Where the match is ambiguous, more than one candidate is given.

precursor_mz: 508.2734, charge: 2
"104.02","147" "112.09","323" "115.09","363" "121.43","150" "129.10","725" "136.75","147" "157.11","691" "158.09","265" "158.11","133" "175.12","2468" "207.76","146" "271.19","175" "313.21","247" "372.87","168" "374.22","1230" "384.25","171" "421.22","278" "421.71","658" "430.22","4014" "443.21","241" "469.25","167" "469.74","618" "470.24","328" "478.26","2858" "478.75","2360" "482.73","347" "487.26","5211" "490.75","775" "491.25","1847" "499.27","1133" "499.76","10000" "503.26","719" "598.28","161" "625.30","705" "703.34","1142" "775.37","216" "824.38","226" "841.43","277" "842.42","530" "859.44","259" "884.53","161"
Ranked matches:
- RRAEEAQR (prob. 99%)
Modified residues: none | Chemical formula: C39H70N18O14 | Monoisotopic mass: 1014.5319 Da | Explained intensity: 59% | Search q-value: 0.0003 | Protein's organism: Homo sapiens | Neutral mass: 1014.532 Da
Fragment matches: 175.12 is y1; 374.22 is y3; 503.26 is y4; 703.34 is y6; 859.44 is y7; 430.22 is y7++; 313.21 is b2; 384.25 is b3; 841.43 is b7; 421.22 is b7++; 157.11 is y1-H2O; 158.09 is y1-NH3; 842.42 is y7-NH3; 421.71 is y7-NH3++; 625.30 is b5-NH3; 499.27 is parent-H2O++; 499.76 is parent-NH3++; 112.09 is imm(R-NH3)

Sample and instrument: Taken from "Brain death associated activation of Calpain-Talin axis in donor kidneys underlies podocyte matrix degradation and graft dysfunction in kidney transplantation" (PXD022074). The sample was prepared from Homo sapiens. Conditions of this sample: run type: fraction series; material: kidney cortex biopsy, pooled; fraction: gel slice 12. Protein digestion was performed with trypsin. Instrument used: Q Exactive HF.